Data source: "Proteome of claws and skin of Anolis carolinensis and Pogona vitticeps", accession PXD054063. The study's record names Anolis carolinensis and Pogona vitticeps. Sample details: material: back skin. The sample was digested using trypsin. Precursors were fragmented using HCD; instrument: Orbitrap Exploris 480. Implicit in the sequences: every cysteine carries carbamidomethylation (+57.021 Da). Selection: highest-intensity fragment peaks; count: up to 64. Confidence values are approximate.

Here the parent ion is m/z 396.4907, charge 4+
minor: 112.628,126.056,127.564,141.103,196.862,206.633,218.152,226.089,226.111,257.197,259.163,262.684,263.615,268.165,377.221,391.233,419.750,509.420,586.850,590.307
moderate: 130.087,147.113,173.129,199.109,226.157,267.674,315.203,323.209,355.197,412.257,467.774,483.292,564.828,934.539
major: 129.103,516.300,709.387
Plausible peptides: {"KKPTPPPKPEAPPAK": "99%"}
Modifications: none
Monoisotopic mass: 1581.9243 Da
Share of listed intensity explained: 77%
Backbone bonds with an ion: 10 of 14
Species: Pogona vitticeps
Precursor neutral mass: 1581.934 Da
Order not fixed by the main ion series: P3-T4, P7-K8, P9-E10
Fragment assignments: b_2++ (129.103) | y_1-NH3 (130.087) | y_1 (147.113) | PT internal (199.109) | y_4++ (206.633) | y_2 (218.152) | KP internal (226.157) | b_2 (257.197) | b_5-H2O++ (267.674) | b_5-NH3++ (268.165) | y_3 (315.203) | PPK internal (323.209) | y_7++ (355.197) | b_11+++ (391.233) | y_4 (412.257) | y_9++ (467.774) | y_5 (483.292) | y_10++ (516.300) | y_11++ (564.828) | y_7 (709.387) | y_9 (934.539)